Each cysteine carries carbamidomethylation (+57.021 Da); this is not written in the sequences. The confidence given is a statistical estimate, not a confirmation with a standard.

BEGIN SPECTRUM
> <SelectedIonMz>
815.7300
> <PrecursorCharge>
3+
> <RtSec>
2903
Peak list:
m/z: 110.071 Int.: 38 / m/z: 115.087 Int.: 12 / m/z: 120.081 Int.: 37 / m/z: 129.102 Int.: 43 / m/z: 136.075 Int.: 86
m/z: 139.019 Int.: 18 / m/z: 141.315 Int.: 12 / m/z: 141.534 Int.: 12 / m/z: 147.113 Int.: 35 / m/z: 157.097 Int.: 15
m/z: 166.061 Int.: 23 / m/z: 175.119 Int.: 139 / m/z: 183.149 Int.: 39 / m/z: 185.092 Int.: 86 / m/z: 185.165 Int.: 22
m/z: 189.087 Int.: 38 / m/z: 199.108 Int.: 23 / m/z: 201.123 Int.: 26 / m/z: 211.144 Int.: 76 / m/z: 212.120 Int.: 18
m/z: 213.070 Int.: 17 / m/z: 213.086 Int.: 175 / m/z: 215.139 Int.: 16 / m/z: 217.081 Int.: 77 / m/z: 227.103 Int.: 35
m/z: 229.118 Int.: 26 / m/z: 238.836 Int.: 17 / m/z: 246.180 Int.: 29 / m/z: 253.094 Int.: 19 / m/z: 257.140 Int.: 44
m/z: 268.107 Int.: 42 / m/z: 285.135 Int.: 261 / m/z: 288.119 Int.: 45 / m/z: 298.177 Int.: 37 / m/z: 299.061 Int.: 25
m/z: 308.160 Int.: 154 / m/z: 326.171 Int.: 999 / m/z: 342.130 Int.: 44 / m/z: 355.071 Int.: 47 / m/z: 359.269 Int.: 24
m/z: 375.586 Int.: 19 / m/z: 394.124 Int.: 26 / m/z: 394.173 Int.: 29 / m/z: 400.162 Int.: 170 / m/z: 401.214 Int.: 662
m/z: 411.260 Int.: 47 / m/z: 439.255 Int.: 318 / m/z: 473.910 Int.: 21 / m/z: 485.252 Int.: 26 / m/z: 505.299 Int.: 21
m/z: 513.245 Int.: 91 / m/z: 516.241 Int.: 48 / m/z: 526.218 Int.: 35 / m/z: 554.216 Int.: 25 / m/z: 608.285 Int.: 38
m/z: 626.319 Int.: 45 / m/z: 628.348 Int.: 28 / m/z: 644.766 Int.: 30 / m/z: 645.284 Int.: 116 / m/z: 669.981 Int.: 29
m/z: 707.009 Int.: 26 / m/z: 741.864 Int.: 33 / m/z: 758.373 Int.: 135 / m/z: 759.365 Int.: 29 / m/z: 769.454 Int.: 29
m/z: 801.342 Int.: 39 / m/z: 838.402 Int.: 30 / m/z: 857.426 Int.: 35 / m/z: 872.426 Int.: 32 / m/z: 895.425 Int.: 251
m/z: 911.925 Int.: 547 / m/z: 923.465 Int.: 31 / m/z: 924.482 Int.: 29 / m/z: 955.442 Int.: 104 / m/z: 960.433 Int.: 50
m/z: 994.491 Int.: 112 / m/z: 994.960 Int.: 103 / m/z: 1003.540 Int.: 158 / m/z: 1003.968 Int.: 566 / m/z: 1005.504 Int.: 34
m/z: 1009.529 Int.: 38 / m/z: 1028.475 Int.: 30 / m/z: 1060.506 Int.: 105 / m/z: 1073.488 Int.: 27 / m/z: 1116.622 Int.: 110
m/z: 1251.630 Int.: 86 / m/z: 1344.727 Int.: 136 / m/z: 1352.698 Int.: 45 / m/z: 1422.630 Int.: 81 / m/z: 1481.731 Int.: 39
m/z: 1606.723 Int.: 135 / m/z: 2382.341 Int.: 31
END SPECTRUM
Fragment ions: b3 = 326.171, y3 = 401.214, y18^2+ = 1003.968, y16^2+ = 911.925, b4 = 439.255, y7 = 895.425, b2 = 213.086, b3-H2O = 308.160, y1 = 175.119, y6 = 758.373, y5 = 645.284, y8 = 994.491, y19^2+ = 1060.506, y17^2+ = 955.442, y18-H2O^2+ = 994.960, a2 = 185.092, y11 = 1251.630, int. PL = 211.144, y4 = 516.241, a4 = 411.260, y11^2+ = 626.319, int. ETG = 288.119, int. PED = 342.130, int. PL-CO = 183.149, y13 = 1481.731, imm. H = 110.071, a3 = 298.177, int. PSPED = 526.218, int. PE = 227.103, int. SL = 201.123, int. PE-CO = 199.108
Peptide: DPLLPSPEDETGSLVHLEDPER [99%]
Modifications: none | Formula: C105H165N27O40 | Precursor mass error: -1.0 ppm | Share of listed intensity explained: 66% | Protein match: Protein phosphatase Slingshot homolog 1 (SSH1, Q8WYL5) | Organism: Homo sapiens

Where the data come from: The sample under study is from Homo sapiens. MS/MS fragmentation: HCD.